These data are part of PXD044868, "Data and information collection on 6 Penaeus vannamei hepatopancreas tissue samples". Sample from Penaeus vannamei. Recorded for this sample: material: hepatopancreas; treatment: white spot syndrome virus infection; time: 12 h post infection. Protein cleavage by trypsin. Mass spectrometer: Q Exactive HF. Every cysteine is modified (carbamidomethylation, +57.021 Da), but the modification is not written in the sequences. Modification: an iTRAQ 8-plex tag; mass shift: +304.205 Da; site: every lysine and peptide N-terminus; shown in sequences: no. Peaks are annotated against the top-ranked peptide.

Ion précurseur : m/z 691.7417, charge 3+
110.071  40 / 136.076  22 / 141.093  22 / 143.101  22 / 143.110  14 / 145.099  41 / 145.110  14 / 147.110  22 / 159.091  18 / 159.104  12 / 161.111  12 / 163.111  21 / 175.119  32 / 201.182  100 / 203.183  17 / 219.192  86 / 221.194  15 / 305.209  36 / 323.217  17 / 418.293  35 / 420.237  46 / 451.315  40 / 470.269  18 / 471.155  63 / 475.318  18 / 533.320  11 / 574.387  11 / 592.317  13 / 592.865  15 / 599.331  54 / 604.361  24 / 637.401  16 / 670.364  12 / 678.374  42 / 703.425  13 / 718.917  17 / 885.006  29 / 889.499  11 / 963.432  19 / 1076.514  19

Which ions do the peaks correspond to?
mz,ion
159.091,imm. W
305.209,whole tag
420.237,b1+
451.315,y1+
533.320,b2+
592.865,y4++
604.361,b3+
637.401,y2+
703.425,b4+
718.917,b8++
889.499,b6+

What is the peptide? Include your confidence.
DLAVADKDWK (prob. 0.99)